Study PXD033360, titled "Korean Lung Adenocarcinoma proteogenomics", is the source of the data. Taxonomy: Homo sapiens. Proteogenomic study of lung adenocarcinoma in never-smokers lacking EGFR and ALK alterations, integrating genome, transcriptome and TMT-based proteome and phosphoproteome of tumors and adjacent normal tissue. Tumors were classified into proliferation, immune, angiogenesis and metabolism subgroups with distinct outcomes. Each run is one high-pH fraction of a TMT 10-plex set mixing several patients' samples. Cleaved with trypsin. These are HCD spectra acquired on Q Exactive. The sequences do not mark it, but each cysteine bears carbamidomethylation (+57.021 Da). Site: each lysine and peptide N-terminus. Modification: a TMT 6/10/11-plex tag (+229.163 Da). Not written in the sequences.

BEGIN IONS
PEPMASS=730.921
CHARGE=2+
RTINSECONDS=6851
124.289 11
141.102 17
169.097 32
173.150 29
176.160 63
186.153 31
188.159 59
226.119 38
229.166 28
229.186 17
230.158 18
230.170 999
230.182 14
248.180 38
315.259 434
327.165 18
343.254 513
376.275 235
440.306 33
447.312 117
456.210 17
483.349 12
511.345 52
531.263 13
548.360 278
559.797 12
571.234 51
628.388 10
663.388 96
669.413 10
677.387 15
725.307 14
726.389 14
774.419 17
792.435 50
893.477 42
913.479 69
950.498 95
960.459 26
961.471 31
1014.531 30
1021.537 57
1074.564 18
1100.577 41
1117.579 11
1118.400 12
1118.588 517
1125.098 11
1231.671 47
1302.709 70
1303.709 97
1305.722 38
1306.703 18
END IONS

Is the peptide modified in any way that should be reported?
No reportable modification.

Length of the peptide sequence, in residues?
10 residues in total.

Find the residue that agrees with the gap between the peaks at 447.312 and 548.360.
Observed 101.048, residue mass 101.048, matched to threonine (T).

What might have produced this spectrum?
- LPAGTEDTAK 0.99

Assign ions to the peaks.
141.102 = internal PA-CO, 169.097 = internal PA, 226.119 = internal PAG, 230.170 = tag ion, 315.259 = a1, 327.165 = internal PAGT, 343.254 = b1, 376.275 = y1, 440.306 = b2, 447.312 = y2, 456.210 = internal PAGTE, 483.349 = a3, 511.345 = b3, 548.360 = y3, 559.797 = y9^2, 571.234 = internal PAGTED, 663.388 = y4, 669.413 = b5, 774.419 = y5-H2O, 792.435 = y5, 893.477 = y6, 913.479 = b7, 950.498 = y7, 1014.531 = b8, 1021.537 = y8, 1100.577 = y9-H2O, 1118.588 = y9

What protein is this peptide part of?
Gelsolin (GSN, P06396), residues 280 to 289; it is shared, with other genes numbering 1.

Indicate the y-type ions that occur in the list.
y1, y2, y3, y4, y5, y6, y7, y8 and y9.

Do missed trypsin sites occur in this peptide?
None present.